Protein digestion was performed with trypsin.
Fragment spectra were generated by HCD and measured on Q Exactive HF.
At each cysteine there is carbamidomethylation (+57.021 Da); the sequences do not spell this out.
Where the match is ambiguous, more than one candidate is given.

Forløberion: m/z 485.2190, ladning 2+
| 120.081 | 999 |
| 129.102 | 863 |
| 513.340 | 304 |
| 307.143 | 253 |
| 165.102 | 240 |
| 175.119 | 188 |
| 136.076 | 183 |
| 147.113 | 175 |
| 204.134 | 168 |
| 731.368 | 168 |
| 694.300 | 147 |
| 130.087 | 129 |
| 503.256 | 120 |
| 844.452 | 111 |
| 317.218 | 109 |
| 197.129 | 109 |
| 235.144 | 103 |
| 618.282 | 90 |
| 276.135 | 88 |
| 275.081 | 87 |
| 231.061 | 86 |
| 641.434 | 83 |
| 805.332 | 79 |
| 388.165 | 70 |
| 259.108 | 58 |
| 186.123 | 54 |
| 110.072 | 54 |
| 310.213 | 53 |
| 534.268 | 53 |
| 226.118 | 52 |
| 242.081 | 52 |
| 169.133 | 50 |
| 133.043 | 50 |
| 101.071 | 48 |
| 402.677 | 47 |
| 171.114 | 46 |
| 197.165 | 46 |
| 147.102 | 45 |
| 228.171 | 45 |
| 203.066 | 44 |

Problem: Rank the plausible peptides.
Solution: FQCNICK [secure, 99%]

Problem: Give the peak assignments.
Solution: {"101.07": "Q immonium", "120.08": "F immonium", "129.10": "y_1-H2O", "130.09": "y_1-NH3", "133.04": "C(cam) immonium", "147.11": "y_1", "259.11": "b_2-NH3", "276.14": "b_2", "307.14": "y_2", "388.17": "int CNI", "534.27": "y_4", "694.30": "y_5", "805.33": "y_6-NH3"}

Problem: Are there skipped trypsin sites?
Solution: No, none.

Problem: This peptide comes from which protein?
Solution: Uncharacterized protein (CHLRE_09g416500v5, A8J518), residues 45 to 51.